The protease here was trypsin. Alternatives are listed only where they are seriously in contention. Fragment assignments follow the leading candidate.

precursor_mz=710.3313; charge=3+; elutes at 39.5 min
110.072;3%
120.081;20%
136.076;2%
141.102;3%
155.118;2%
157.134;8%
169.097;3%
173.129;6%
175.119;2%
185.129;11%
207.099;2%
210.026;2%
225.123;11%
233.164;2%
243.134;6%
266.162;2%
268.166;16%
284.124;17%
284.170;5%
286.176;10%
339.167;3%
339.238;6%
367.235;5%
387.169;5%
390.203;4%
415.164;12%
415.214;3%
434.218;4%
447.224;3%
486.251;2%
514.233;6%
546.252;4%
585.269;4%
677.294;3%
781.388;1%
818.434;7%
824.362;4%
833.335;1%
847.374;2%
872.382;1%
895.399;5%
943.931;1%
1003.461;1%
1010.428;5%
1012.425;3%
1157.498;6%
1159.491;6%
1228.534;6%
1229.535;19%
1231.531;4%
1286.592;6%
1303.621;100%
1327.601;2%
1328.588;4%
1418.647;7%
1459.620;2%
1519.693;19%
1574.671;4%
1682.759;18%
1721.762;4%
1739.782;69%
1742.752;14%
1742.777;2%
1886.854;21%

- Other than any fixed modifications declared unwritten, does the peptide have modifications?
  Yes, the peptide is modified: acetylation on the N-terminus.

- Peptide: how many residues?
  The peptide is 17 residues long.

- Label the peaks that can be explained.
  y1 +R 175.119, y3 +MQ 434.218, y6 +LRD 818.434, y10 1303.621, y11 +D 1418.647, y12 +T 1519.693, y13 +Y 1682.759, y14 +G 1739.782, y15 +F 1886.854, y15++ 943.931, b2 +[Acetyl]-SL 243.134, b3 +F 390.203, b4 +G 447.224, y8-NH3 1003.461, y10-NH3 1286.592, y14-H2O 1721.762, b2-H2O 225.123, immonium F 120.081, immonium Y 136.076

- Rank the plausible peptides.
  [Acetyl]-SLFGYTDPWSDLRDMQR
How sure: almost certain

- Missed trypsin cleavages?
  1 found, after R13.

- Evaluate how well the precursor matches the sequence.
  Calc. m/z 710.3301, error +1.7 ppm.

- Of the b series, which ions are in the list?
  b2, b3 and b4.

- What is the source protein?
  Hsp20/alpha crystallin superfamily protein (ACA1_390590, L8GQ10), residues 2 to 18.